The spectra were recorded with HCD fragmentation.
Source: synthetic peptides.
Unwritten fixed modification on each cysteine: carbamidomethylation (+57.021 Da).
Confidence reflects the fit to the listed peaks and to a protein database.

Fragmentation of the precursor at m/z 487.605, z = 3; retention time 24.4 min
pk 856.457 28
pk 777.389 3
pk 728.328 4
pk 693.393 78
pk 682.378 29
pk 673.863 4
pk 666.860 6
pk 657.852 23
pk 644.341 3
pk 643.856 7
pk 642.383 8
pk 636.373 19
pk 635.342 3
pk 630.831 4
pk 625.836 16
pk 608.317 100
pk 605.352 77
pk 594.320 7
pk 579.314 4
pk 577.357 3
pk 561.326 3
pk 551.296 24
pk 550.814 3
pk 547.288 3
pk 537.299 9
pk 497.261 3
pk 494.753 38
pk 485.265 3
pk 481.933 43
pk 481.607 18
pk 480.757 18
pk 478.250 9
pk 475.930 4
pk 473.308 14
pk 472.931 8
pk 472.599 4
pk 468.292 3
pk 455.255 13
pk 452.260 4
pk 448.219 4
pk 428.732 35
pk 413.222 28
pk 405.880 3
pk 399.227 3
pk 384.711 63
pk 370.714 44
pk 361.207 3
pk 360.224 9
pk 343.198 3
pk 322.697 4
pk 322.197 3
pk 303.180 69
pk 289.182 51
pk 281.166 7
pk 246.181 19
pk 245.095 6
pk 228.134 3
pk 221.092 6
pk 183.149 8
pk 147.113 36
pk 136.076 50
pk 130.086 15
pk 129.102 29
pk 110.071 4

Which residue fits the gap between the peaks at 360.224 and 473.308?
A difference of 113.084 is observed; it matches leucine or isoleucine (L/I), residue mass 113.084.

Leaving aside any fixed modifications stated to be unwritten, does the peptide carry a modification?
No, none.

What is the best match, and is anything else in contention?
PLRTHYGYINVK
Estimated confidence: very strong

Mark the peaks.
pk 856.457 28 y7
pk 777.389 3 unknown
pk 728.328 4 unknown
pk 693.393 78 y6
pk 682.378 29 y11^2+
pk 673.863 4 y11-NH3^2+
pk 666.860 6 unknown
pk 657.852 23 b11^2+
pk 644.341 3 unknown
pk 643.856 7 unknown
pk 642.383 8 unknown
pk 636.373 19 y5
pk 635.342 3 unknown
pk 630.831 4 unknown
pk 625.836 16 y10^2+
pk 608.317 100 b10^2+
pk 605.352 77 b5
pk 594.320 7 unknown
pk 579.314 4 unknown
pk 577.357 3 a5
pk 561.326 3 unknown
pk 551.296 24 b9^2+
pk 550.814 3 unknown
pk 547.288 3 unknown
pk 537.299 9 unknown
pk 497.261 3 y8^2+
pk 494.753 38 b8^2+
pk 485.265 3 unknown
pk 481.933 43 prec-NH3^3+
pk 481.607 18 prec-H2O^3+
pk 480.757 18 unknown
pk 478.250 9 unknown
pk 475.930 4 unknown
pk 473.308 14 y4
pk 472.931 8 unknown
pk 472.599 4 unknown
pk 468.292 3 b4
pk 455.255 13 y11^3+
pk 452.260 4 unknown
pk 448.219 4 int GYIN
pk 428.732 35 y7^2+
pk 413.222 28 b7^2+
pk 405.880 3 unknown
pk 399.227 3 unknown
pk 384.711 63 b6^2+
pk 370.714 44 unknown
pk 361.207 3 unknown
pk 360.224 9 y3
pk 343.198 3 y3-NH3
pk 322.697 4 unknown
pk 322.197 3 unknown
pk 303.180 69 b5^2+
pk 289.182 51 unknown
pk 281.166 7 unknown
pk 246.181 19 y2
pk 245.095 6 unknown
pk 228.134 3 int IN
pk 221.092 6 int YG
pk 183.149 8 a2
pk 147.113 36 y1
pk 136.076 50 immonium Y
pk 130.086 15 y1-NH3
pk 129.102 29 y1-H2O
pk 110.071 4 immonium H